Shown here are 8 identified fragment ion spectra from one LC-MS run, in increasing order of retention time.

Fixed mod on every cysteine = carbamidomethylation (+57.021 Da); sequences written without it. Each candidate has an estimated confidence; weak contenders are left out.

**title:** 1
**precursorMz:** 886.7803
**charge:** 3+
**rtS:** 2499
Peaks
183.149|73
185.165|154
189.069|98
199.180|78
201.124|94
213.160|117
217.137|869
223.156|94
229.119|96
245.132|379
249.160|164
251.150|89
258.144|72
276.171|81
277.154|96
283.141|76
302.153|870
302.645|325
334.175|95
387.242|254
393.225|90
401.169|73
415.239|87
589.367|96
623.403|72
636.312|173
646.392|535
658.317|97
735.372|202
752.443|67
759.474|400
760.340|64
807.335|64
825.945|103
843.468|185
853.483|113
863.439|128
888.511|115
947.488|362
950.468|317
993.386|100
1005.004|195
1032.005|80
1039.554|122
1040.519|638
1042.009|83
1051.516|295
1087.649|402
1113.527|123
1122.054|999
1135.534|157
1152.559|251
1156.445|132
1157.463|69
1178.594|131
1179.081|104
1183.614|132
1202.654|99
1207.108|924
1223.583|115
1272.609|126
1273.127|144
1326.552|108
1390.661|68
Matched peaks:
| m/z | ion |
|---|---|
| 589.37 | y5 |
| 646.39 | y6 +G |
| 759.47 | y7 +L |
| 1087.65 | y10 +SLQ |
| 825.95 | y14^2 |
| 947.49 | y16^2 +NE |
| 1005.00 | y17^2 +D |
| 1040.52 | y18^2 +A |
| 1122.05 | y19^2 +Y |
| 1178.59 | y20^2 +L |
| 1207.11 | y21^2 +G |
| 245.13 | b2 +LM |
| 302.15 | b3 +G |
| 415.24 | b4 +L |
| 1032.01 | y18-17^2 |
| 1113.53 | y19-17^2 |
| 217.14 | a2 |
| 387.24 | a4 |
| 189.07 | int(MG) |
| 201.12 | int(SL) |
| 249.16 | int(LY-28) |
| 258.14 | int(LGS) |
| 277.15 | int(LY) |
| 334.18 | int(GLY) |
Plausible peptides:
1) LMGLYADNERYEDSLQLGSTLLR at M+1 (very high, 99%)
Calculated monoisotopic mass: 2656.3167 Da | Intensity explained: 61% | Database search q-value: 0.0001 | Neutral mass: 2657.319 Da (M+1 peak)

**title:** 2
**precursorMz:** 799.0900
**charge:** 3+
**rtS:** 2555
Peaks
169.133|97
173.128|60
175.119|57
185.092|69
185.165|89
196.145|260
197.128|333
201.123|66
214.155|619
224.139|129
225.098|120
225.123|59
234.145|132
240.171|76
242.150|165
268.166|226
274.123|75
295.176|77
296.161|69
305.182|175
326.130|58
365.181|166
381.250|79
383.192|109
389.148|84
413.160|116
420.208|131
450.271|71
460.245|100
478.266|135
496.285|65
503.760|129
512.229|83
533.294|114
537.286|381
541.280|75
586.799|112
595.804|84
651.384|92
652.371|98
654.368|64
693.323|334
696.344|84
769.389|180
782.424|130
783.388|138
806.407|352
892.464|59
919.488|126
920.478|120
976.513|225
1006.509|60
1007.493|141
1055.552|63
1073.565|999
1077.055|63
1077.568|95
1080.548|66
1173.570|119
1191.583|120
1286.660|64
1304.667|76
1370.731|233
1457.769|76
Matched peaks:
| m/z | ion |
|---|---|
| 234.15 | y2 +SK |
| 305.18 | y3 +A |
| 420.21 | y4 +D |
| 533.29 | y5 +L |
| 693.32 | y6 +C |
| 806.41 | y7 +L |
| 919.49 | y8 +I |
| 460.25 | y8^2 |
| 976.51 | y9 +G |
| 1073.57 | y10 +P |
| 537.29 | y10^2 |
| 1370.73 | y13 +PSI |
| 1457.77 | y14 +S |
| 1077.06 | y21^2 |
| 242.15 | b2 +QI |
| 1055.55 | y10-18 |
| 224.14 | b2-18 |
| 225.12 | b2-17 |
| 295.18 | b3-18 |
| 296.16 | b3-17 |
| 383.19 | b4-17 |
| 651.38 | b7-18 |
| 652.37 | b7-17 |
| 782.42 | b8-18 |
| 1006.51 | b10-18 |
| 1007.49 | b10-17 |
| 503.76 | b10-18^2 |
| 1191.58 | b12-17 |
| 595.80 | b12-18^2 |
| 1304.67 | b13-17 |
| 214.16 | a2 |
| 173.13 | int(SL-28) |
| 185.09 | int(SP) |
| 201.12 | int(SL) |
| 225.10 | int(HS) |
| 268.17 | int(IPG) |
| 274.12 | int(LC) |
| 326.13 | int(GMH) |
| 381.25 | int(IPGI) |
| 389.15 | int(CLD) |
| 413.16 | int(GMHS) |
| 541.28 | int(PGILC) |
| 654.37 | int(PGILCL) |
Plausible peptides:
1) QIASLVGMHSPSIPGILCLDASK at M+1 (very high, 99%)
Calculated monoisotopic mass: 2393.2447 Da | Intensity explained: 73% | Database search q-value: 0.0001 | Neutral mass: 2394.248 Da (M+1 peak)

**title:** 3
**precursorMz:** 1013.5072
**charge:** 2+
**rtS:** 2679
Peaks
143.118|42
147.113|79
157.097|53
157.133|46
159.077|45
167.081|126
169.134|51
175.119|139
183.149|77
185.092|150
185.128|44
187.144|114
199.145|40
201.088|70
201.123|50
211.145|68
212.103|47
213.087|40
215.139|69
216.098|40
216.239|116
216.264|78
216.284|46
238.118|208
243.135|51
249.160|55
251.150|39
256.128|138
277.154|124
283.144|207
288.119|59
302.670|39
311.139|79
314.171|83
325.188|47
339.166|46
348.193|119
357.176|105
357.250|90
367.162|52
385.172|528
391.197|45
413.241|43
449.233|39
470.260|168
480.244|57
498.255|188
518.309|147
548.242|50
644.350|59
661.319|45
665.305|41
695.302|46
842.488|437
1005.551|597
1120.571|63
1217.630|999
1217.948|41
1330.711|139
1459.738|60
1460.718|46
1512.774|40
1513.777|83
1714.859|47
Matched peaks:
| m/z | ion |
|---|---|
| 175.12 | y1 +R |
| 518.31 | y4 +PVF |
| 842.49 | y8 |
| 1005.55 | y9 +Y |
| 1120.57 | y10 +D |
| 1217.63 | y11 +P |
| 1330.71 | y12 +L |
| 311.14 | b2 +YF |
| 695.30 | b6 |
| 1512.77 | y14-18 |
| 1513.78 | y14-17 |
| 283.14 | a2 |
| 157.10 | int(PS-28) |
| 159.08 | int(SA) |
| 167.08 | int(PS-18) |
| 183.15 | int(LP-28) |
| 185.09 | int(PS) |
| 201.09 | int(AE) |
| 211.15 | int(LP) |
| 212.10 | int(PGG) |
| 213.09 | int(PD) |
| 215.14 | int(EL-28) |
| 238.12 | int(PSA-18) |
| 243.14 | int(EL) |
| 256.13 | int(PSA) |
| 288.12 | int(SAE) |
| 314.17 | int(AEL) |
| 325.19 | int(PGGL) |
| 385.17 | int(PSAE) |
| 498.26 | int(PSAEL) |
Plausible peptides:
1) YFPSAELPDYPGGLPVFR at M+1 (very high, 99%)
Calculated monoisotopic mass: 2024.0044 Da | Intensity explained: 70% | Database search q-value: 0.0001 | Neutral mass: 2025.000 Da (M+1 peak)

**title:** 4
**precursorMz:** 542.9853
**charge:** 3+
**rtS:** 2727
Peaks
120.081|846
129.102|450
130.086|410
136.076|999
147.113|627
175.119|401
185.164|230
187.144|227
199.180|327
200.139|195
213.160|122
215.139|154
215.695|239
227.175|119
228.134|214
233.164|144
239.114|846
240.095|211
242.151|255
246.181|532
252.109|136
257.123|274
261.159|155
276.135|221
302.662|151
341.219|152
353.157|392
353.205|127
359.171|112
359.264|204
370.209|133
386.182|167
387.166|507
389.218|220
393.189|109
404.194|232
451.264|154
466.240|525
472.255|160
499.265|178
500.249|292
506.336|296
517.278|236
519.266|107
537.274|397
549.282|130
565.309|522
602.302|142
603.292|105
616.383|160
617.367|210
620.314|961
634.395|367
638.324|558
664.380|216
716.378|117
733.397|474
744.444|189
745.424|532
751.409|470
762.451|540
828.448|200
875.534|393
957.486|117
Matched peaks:
| m/z | ion |
|---|---|
| 147.11 | y1 +K |
| 246.18 | y2 +V |
| 359.26 | y3 +I |
| 506.34 | y4 +F |
| 634.40 | y5 +Q |
| 762.45 | y6 +Q |
| 875.53 | y7 +L |
| 239.11 | b2 +TH |
| 353.16 | b3 +N |
| 466.24 | b4 +L |
| 537.27 | b5 +A |
| 638.32 | b6 +T |
| 751.41 | b7 +L |
| 129.10 | y1-18 |
| 130.09 | y1-17 |
| 617.37 | y5-17 |
| 745.42 | y6-17 |
| 519.27 | b5-18 |
| 620.31 | b6-18 |
| 733.40 | b7-18 |
| 185.16 | int(IV-28) |
| 187.14 | int(TL-28) |
| 199.18 | int(LL-28) |
| 200.14 | int(NL-28) |
| 213.16 | int(IV) |
| 215.14 | int(TL) |
| 227.18 | int(LL) |
| 228.13 | int(NL) |
| 233.16 | int(FI-28) |
| 242.15 | int(LQ) |
| 252.11 | int(HN) |
| 257.12 | int(QQ) |
| 261.16 | int(FI) |
| 276.14 | int(QF) |
| 370.21 | int(LQQ) |
| 389.22 | int(QFI) |
| 404.19 | int(QQF) |
| 517.28 | int(LQQF) |
| 120.08 | Imm-F |
Plausible peptides:
1) THNLATLLQQFIVK at M+1 (very high, 99%)
Calculated monoisotopic mass: 1624.9301 Da | Intensity explained: 70% | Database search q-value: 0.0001 | Neutral mass: 1625.934 Da (M+1 peak)

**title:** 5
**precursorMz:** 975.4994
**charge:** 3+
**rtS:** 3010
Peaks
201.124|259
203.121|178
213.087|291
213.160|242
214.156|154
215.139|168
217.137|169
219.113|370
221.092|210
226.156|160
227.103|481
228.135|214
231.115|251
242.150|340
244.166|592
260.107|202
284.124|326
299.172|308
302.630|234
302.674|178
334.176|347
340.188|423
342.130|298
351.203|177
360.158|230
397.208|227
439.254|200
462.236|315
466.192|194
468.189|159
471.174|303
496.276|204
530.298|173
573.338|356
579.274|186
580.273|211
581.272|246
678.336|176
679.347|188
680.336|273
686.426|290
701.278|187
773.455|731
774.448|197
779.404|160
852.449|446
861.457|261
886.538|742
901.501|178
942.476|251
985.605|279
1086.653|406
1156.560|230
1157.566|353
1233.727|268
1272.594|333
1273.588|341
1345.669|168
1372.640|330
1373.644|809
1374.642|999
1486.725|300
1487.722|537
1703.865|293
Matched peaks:
| m/z | ion |
|---|---|
| 244.17 | y2 +PK |
| 573.34 | y6 |
| 686.43 | y7 +L |
| 773.46 | y8 +S |
| 886.54 | y9 +L |
| 985.61 | y10 +V |
| 1086.65 | y11 +T |
| 1233.73 | y12 +F |
| 852.45 | y16^2 |
| 219.11 | b2 +FA |
| 861.46 | b8 |
| 226.16 | y2-18 |
| 284.12 | int(GPE) |
| 340.19 | int(PEL) |
| 342.13 | int(PDE) |
| 360.16 | int(MLD) |
| 397.21 | int(GPEL) |
| 439.25 | int(PELV) |
| 471.17 | int(PDEE) |
Plausible peptides:
1) FAFGPELVMLDPDEEFTVLSLSGGKPK at M+1 (high, 90%)
Calculated monoisotopic mass: 2922.4725 Da | Intensity explained: 36% | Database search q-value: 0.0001 | Neutral mass: 2923.476 Da (M+1 peak)

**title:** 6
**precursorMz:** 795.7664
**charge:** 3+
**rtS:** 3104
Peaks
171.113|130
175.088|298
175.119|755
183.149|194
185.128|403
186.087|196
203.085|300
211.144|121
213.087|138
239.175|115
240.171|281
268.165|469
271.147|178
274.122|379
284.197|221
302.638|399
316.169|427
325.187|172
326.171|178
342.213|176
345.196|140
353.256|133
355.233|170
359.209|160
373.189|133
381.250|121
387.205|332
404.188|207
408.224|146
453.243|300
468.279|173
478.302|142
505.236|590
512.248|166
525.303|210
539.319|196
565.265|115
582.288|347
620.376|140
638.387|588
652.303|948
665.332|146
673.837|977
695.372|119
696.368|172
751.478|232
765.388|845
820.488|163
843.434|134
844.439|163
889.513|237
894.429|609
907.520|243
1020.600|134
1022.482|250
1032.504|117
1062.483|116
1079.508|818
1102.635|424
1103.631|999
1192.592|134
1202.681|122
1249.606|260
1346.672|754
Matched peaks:
| m/z | ion |
|---|---|
| 175.12 | y1 +R |
| 404.19 | y3 +ND |
| 505.24 | y4 +T |
| 652.30 | y5 +F |
| 765.39 | y6 +L |
| 894.43 | y7 +E |
| 1022.48 | y8 +Q |
| 1079.51 | y9 +G |
| 1192.59 | y10 +L |
| 1249.61 | y11 +G |
| 1346.67 | y12 +P |
| 673.84 | y12^2 |
| 171.11 | b2 +IG |
| 268.17 | b3 +P |
| 381.25 | b4 +L |
| 468.28 | b5 +S |
| 539.32 | b6 +A |
| 638.39 | b7 +V |
| 1062.48 | y9-17 |
| 620.38 | b7-18 |
| 820.49 | b9-18 |
| 907.52 | b10-18 |
| 1020.60 | b11-18 |
| 240.17 | a3 |
| 353.26 | a4 |
| 183.15 | int(PL-28) |
| 186.09 | int(GQ) |
| 211.14 | int(PL) |
| 284.20 | int(AVL) |
| 325.19 | int(PGLG) |
| 453.24 | int(PGLGQ) |
| 582.29 | int(PGLGQE) |
Plausible peptides:
1) IGPLSAVLSSIPGLGQELFTNDR at M+1 (very high, 99%)
Calculated monoisotopic mass: 2383.2747 Da | Intensity explained: 60% | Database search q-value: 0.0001 | Neutral mass: 2384.277 Da (M+1 peak)

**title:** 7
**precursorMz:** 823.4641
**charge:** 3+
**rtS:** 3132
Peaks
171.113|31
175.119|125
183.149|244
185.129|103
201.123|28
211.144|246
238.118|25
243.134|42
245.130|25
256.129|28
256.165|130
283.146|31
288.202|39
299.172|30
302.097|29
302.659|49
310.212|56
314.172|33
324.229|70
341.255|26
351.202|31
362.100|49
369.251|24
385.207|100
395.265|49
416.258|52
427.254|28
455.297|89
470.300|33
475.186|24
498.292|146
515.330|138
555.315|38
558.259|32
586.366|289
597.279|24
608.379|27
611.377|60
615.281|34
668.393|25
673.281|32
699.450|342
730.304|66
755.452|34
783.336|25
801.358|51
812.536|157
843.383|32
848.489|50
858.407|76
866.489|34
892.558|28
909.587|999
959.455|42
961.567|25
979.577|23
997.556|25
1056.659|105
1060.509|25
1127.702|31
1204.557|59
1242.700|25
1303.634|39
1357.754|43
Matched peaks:
| m/z | ion |
|---|---|
| 175.12 | y1 +R |
| 288.20 | y2 +L |
| 416.26 | y3 +Q |
| 515.33 | y4 +V |
| 586.37 | y5 +A |
| 699.45 | y6 +L |
| 812.54 | y7 +L |
| 909.59 | y8 +P |
| 455.30 | y8^2 |
| 1056.66 | y9 +F |
| 1127.70 | y10 +A |
| 1357.75 | y12 +DD |
| 185.13 | b2 +IA |
| 256.17 | b3 +A |
| 369.25 | b4 +L |
| 498.29 | b5 +E |
| 611.38 | b6 +I |
| 668.39 | b7 +G |
| 866.49 | b9 +PT |
| 979.58 | b10 +L |
| 892.56 | y8-17 |
| 848.49 | b9-18 |
| 961.57 | b10-18 |
| 341.26 | a4 |
| 470.30 | a5 |
| 171.11 | int(IG) |
| 183.15 | int(PL-28) |
| 211.14 | int(PL) |
| 238.12 | int(GPT-18) |
| 243.13 | int(LE) |
| 245.13 | int(LM) |
| 256.13 | int(GPT) |
| 299.17 | int(AVQ) |
| 302.10 | int(DDA) |
| 314.17 | int(ALE) |
| 324.23 | int(PLL) |
| 362.10 | int(MDD) |
| 385.21 | int(AALE) |
| 395.27 | int(PLLA) |
| 427.25 | int(ALEI) |
| 475.19 | int(LMDD) |
| 558.26 | int(PTLMD) |
Plausible peptides:
1) IAALEIGPTLMDDAFPLLAVQLR at M+1 (very high, 99%)
Calculated monoisotopic mass: 2466.3556 Da | Intensity explained: 83% | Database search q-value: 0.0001 | Neutral mass: 2467.370 Da (M+1 peak)

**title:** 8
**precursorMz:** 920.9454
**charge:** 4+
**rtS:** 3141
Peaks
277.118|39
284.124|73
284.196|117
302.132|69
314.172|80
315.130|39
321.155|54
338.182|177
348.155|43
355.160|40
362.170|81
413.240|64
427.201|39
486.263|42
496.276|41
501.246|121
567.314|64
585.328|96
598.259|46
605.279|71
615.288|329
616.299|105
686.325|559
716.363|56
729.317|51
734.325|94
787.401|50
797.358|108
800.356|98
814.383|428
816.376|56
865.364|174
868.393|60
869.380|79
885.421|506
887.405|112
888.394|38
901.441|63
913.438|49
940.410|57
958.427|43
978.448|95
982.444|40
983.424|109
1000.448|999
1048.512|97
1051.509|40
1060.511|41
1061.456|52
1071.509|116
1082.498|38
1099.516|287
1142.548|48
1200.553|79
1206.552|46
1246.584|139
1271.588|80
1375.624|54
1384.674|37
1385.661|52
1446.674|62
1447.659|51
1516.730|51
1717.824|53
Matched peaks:
| m/z | ion |
|---|---|
| 338.18 | y2 +YR |
| 501.25 | y3 +Y |
| 615.29 | y4 +N |
| 686.33 | y5 +A |
| 814.38 | y6 +Q |
| 885.42 | y7 +A |
| 1000.45 | y8 +D |
| 1099.52 | y9 +V |
| 1246.58 | y10 +F |
| 1375.62 | y11 +E |
| 1446.67 | y12 +A |
| 1717.82 | y15 +SAL |
| 284.20 | b3 +VLA |
| 413.24 | b4 +E |
| 585.33 | b6 +TA |
| 716.36 | b7 +M |
| 787.40 | b8 +A |
| 901.44 | b9 +N |
| 1048.51 | b10 +F |
| 321.16 | y2-17 |
| 598.26 | y4-17 |
| 797.36 | y6-17 |
| 868.39 | y7-17 |
| 982.44 | y8-18 |
| 983.42 | y8-17 |
| 1082.50 | y9-17 |
| 496.28 | b5-18 |
| 567.31 | b6-18 |
| 277.12 | int(FE) |
| 284.12 | int(AET-18) |
| 302.13 | int(AET) |
| 314.17 | int(LAE) |
| 315.13 | int(DAQ) |
| 348.16 | int(AEF) |
| 362.17 | int(FVD) |
Plausible peptides:
1) VLAETAMANFLASDFEHISALAEFVDAQANYYR at M+3 (very high, 98%)
Calculated monoisotopic mass: 3676.7508 Da | Intensity explained: 73% | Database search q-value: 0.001 | Neutral mass: 3679.752 Da (M+3 peak)

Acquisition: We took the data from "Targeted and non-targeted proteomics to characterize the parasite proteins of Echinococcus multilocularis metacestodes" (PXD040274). The material is from Echinococcus multilocularis. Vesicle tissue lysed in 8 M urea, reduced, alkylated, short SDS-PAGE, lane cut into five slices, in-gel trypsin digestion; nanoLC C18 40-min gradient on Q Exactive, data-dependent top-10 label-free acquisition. Recorded for this sample: material: metacestode vesicle tissue; method: nanoLC C18, Q Exactive, data-dependent label-free. Proteolytic enzyme: trypsin. The technique used to fragment the peptides was HCD.